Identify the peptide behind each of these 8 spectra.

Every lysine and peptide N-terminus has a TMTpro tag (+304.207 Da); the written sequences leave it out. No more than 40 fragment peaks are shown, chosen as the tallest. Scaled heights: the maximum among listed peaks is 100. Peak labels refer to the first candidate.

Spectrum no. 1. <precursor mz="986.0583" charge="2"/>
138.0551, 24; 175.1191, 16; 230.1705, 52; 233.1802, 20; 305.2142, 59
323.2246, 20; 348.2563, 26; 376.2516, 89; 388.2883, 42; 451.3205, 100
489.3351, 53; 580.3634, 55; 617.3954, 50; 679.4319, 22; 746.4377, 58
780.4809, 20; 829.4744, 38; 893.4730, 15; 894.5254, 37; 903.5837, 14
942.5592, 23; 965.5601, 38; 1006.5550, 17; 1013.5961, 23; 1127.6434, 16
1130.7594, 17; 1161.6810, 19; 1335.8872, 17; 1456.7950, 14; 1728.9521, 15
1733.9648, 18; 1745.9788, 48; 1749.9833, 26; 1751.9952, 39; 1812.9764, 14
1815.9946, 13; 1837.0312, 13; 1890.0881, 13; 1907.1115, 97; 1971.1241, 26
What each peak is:
intact tag: 305.2142
a1: 348.2563
b1: 376.2516
y1: 451.3205
b2: 489.3351
y2: 580.3634
b3: 617.3954
y3: 679.4319
b4: 746.4377
y4: 780.4809
b5-CH4SO: 829.4744
b5: 893.4730
y5: 894.5254
b6-CH4SO: 942.5592
y6: 965.5601
b6: 1006.5550
b7-CH4SO: 1013.5961
b8-CH4SO: 1127.6434
y8-CH4SO: 1161.6810
b11-CH4SO: 1456.7950
Match: ALQEM[Oxidation]LANTVEK
Posterior probability: 99%
Mass error: +0.9 ppm
Bond coverage: 11 of 11
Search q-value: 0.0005
Observed mass: 1970.102 Da

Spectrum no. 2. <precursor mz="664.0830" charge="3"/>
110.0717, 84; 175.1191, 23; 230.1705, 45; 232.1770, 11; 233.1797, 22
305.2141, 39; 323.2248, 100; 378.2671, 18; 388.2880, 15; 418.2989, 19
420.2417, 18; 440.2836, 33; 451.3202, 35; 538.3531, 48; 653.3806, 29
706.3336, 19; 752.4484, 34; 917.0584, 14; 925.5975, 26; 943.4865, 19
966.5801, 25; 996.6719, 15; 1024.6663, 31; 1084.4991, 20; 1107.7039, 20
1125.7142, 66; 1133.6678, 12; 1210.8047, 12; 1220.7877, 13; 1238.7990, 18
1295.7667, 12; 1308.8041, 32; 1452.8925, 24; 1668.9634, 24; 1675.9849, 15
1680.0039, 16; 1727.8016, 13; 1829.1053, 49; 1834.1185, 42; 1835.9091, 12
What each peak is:
intact tag: 305.2141
y1: 451.3202
y2: 538.3531
y3: 653.3806
y4: 752.4484
b3: 925.5975
y6: 966.5801
a4: 996.6719
b4: 1024.6663
b5-H2O: 1107.7039
b5: 1125.7142
a6: 1210.8047
b6-H2O: 1220.7877
b6: 1238.7990
b8: 1452.8925
Match: KSTVTIVDSK
Posterior probability: 99%
Mass error: -1.0 ppm
Bond coverage: 7 of 9
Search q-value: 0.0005
Observed mass: 1989.227 Da

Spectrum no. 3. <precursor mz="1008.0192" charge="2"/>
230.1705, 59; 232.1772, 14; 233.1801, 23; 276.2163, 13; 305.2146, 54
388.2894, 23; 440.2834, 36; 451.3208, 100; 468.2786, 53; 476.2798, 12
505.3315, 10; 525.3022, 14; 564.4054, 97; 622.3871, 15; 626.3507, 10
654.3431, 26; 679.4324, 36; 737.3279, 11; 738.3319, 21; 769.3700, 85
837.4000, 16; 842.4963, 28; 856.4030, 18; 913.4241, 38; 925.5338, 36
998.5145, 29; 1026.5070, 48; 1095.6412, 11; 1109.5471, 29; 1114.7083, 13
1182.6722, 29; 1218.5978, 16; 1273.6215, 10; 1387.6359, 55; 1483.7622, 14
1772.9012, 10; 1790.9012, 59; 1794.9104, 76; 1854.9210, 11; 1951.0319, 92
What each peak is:
intact tag: 305.2146
a1: 440.2834
y1: 451.3208
b1: 468.2786
b2: 525.3022
y2: 564.4054
a3: 626.3507
b3: 654.3431
y3: 679.4324
b4: 769.3700
y4: 842.4963
b5: 856.4030
b6: 913.4241
y5-CH4SO: 925.5338
a7: 998.5145
b7: 1026.5070
y7-CH4SO: 1095.6412
b8-CH4SO: 1109.5471
y8-CH4SO: 1182.6722
b10-CH4SO: 1387.6359
y11-CH4SO: 1483.7622
Match: YGEDSGLM[Oxidation]YDLK
Posterior probability: 99%
Mass error: +1.2 ppm
Bond coverage: 11 of 11
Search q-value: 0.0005
Observed mass: 2014.024 Da

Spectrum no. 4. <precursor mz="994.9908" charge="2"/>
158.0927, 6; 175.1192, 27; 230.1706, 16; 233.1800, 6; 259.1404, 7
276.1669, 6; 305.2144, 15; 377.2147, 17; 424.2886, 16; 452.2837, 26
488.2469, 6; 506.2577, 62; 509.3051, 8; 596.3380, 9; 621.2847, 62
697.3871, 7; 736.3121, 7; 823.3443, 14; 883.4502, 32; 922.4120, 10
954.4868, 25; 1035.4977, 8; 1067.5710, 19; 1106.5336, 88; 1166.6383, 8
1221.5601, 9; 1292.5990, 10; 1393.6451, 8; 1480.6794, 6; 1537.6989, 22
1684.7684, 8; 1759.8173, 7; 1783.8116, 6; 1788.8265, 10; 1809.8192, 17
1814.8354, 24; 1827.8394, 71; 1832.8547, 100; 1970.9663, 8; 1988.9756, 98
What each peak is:
y1-NH3: 158.0927
y1: 175.1192
y2-NH3: 259.1404
y2: 276.1669
intact tag: 305.2144
y3: 377.2147
a1: 424.2886
b1: 452.2837
y4-H2O: 488.2469
y4: 506.2577
b2: 509.3051
b3: 596.3380
y5: 621.2847
b4: 697.3871
y6: 736.3121
y7: 823.3443
b6: 883.4502
y8: 922.4120
b7: 954.4868
y9: 1035.4977
b8: 1067.5710
y10: 1106.5336
b9: 1166.6383
y11: 1221.5601
y12: 1292.5990
y13: 1393.6451
y14: 1480.6794
y15: 1537.6989
p: 1988.9756
Match: FGSTADALVSDDETTR
Posterior probability: 99%
Mass error: +0.6 ppm
Bond coverage: 15 of 15
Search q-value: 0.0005
Observed mass: 1987.967 Da

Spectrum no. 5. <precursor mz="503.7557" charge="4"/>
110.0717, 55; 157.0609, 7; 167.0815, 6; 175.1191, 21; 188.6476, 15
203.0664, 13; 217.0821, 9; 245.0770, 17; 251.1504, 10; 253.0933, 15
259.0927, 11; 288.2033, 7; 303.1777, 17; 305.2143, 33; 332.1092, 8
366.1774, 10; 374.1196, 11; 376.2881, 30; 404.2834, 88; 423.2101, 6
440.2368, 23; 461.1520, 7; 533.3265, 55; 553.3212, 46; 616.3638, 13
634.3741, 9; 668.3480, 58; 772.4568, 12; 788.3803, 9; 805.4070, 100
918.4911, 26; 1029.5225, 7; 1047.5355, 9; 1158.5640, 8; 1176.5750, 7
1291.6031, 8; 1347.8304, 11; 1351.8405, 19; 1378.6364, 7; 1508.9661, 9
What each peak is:
Imm-H: 110.0717
y1: 175.1191
internal SD: 203.0664
internal DE-CO: 217.0821
internal DE: 245.0770
internal IH: 251.1504
internal HD: 253.0933
internal EE: 259.0927
y2: 303.1777
intact tag: 305.2143
internal SDE: 332.1092
internal IHD: 366.1774
internal DEE: 374.1196
a1: 376.2881
b1: 404.2834
y3-NH3: 423.2101
y3: 440.2368
internal SDEE: 461.1520
b2: 533.3265
y4: 553.3212
b3-H2O: 616.3638
b3: 634.3741
y5: 668.3480
y6-NH3: 788.3803
y6: 805.4070
y7: 918.4911
y8-H2O: 1029.5225
y8: 1047.5355
y9-H2O: 1158.5640
y9: 1176.5750
y10: 1291.6031
y11: 1378.6364
Match: VETSDEEIHDLHQR
Posterior probability: 99%
Mass error: +0.3 ppm
Bond coverage: 13 of 13
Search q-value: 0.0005
Observed mass: 2010.994 Da

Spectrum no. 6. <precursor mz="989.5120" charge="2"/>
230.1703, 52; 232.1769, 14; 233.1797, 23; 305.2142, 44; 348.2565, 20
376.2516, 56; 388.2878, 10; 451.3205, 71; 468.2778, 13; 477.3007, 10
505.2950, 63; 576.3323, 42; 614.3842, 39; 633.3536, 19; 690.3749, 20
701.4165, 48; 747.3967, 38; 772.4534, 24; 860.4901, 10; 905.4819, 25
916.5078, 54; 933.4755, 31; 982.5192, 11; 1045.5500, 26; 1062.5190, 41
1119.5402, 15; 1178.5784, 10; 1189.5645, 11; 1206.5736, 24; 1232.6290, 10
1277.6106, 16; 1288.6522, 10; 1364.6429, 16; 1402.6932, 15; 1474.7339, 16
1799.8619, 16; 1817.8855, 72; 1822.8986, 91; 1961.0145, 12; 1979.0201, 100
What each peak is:
intact tag: 305.2142
a1: 348.2565
b1: 376.2516
y1: 451.3205
a2: 477.3007
b2: 505.2950
b3: 576.3323
y2: 614.3842
b4: 633.3536
b5: 690.3749
y3: 701.4165
b6: 747.3967
y4: 772.4534
a7: 905.4819
y6: 916.5078
b7: 933.4755
y7: 1045.5500
b8: 1062.5190
b9: 1119.5402
a10: 1178.5784
b10: 1206.5736
b11: 1277.6106
y9: 1288.6522
b12: 1364.6429
y11: 1402.6932
Match: AEAGGGWEGSASYK
Posterior probability: 99%
Mass error: +0.3 ppm
Bond coverage: 13 of 13
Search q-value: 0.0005
Observed mass: 1977.009 Da

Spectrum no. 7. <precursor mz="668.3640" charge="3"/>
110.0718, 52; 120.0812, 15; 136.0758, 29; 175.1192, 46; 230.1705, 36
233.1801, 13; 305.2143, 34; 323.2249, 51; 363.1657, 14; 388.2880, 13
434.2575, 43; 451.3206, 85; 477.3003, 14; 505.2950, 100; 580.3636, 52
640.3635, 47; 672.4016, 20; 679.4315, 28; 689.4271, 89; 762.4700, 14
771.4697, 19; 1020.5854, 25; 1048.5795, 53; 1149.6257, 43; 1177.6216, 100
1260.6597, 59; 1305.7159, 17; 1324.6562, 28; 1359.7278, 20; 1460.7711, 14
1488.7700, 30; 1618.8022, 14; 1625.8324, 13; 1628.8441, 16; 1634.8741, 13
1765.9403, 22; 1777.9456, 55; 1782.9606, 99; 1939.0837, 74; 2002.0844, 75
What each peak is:
intact tag: 305.2143
y1: 451.3206
y2: 580.3636
b3-NH3: 672.4016
y3: 679.4315
b3: 689.4271
y4-CH4SO: 762.4700
b4-NH3: 771.4697
a6: 1020.5854
b6: 1048.5795
a7: 1149.6257
b7: 1177.6216
b8-CH4SO: 1260.6597
b8: 1324.6562
b9-CH4SO: 1359.7278
b10-CH4SO: 1488.7700
Match: RLDVMEEM[Oxidation]VEK
Posterior probability: 99%
Mass error: -1.1 ppm
Bond coverage: 6 of 10
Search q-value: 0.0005
Observed mass: 2002.070 Da

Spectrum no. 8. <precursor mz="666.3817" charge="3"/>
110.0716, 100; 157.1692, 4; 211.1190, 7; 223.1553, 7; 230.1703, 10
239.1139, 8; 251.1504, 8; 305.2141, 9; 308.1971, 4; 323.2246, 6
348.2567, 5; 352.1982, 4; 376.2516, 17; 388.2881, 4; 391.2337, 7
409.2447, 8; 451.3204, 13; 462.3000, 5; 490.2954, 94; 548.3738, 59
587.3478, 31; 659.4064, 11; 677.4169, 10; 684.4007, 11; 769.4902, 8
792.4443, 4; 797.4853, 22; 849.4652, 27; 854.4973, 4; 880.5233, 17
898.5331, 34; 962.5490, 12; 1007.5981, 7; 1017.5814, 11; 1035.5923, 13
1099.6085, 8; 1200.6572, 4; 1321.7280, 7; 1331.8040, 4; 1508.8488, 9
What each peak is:
Imm-H: 110.0716
internal TH-CO: 211.1190
internal HL-CO: 223.1553
internal TH: 239.1139
internal HL: 251.1504
intact tag: 305.2141
internal PPI: 308.1971
a1: 348.2567
internal ITH: 352.1982
b1: 376.2516
internal PPIT: 409.2447
y1: 451.3204
a2: 462.3000
b2: 490.2954
y2: 548.3738
b3: 587.3478
y3-H2O: 659.4064
y3: 677.4169
b4: 684.4007
a5: 769.4902
y4: 792.4443
b5: 797.4853
y5: 849.4652
b6-H2O: 880.5233
b6: 898.5331
y6: 962.5490
a7: 1007.5981
b7-H2O: 1017.5814
b7: 1035.5923
y7: 1099.6085
y8: 1200.6572
Match: ANPPITHLGDEPK
Posterior probability: 99%
Mass error: -0.3 ppm
Bond coverage: 12 of 12
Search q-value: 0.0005
Observed mass: 1996.123 Da

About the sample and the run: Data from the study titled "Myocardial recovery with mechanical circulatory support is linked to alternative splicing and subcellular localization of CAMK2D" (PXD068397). The biological source of the sample is Homo sapiens. For digestion, trypsin was used. Tandem mass spectra were obtained on Q Exactive HF-X. Peaks come from MaxQuant's processed lists, in which most multiply charged fragments are given as 1+.